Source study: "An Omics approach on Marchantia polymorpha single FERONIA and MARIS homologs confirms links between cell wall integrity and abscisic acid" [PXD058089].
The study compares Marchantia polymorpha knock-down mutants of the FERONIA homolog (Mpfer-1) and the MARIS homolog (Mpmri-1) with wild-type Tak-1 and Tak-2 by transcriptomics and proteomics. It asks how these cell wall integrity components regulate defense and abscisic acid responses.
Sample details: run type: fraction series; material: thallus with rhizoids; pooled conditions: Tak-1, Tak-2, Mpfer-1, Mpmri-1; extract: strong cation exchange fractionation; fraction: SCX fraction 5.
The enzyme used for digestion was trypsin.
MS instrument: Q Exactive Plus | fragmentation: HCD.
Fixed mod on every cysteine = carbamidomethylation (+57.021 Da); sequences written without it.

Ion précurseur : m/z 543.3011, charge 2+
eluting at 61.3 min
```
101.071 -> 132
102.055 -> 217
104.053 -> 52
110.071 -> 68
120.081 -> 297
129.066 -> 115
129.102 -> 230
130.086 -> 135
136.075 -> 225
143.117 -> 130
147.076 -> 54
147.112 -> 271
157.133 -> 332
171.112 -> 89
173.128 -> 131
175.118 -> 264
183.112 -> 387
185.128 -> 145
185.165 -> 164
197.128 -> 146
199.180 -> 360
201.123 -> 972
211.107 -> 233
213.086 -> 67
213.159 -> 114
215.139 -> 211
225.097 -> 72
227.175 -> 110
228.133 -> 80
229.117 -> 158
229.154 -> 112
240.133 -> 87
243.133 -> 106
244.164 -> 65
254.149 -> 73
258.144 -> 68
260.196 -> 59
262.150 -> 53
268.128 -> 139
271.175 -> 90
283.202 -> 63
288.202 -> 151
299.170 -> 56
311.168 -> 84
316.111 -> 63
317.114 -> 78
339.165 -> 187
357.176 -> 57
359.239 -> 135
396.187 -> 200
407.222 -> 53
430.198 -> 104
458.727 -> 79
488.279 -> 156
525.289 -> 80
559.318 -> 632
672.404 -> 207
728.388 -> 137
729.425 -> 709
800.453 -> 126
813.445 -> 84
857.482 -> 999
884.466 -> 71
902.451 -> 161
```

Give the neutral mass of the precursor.
Subtract 1.00728 from the m/z and multiply the result by 2: 1084.588 Da.

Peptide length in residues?
Residues: 11.

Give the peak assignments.
y1	175.118
y2	288.202
y3	359.239
y4	488.279
y5	559.318
y6	672.404
y7	729.425
y8	800.453
y9	857.482
b2	229.117
b4	357.176
y2-NH3	271.175
b2-H2O	211.107
b3-H2O	268.128
b4-H2O	339.165
b5-H2O	396.187
a1	102.055
a2	201.123
a3	258.144
int. GA-CO	101.071
int. GA	129.066
int. GL-CO	143.117
int. LA-CO	157.133
int. GL	171.112
int. LA	185.128
int. VGA	228.133
int. GAGL	299.170

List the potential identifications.
EVGAGLAEAIR [0.99]

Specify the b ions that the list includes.
b2 and b4.

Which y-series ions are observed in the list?
y1, y2, y3, y4, y5, y6, y7, y8 and y9.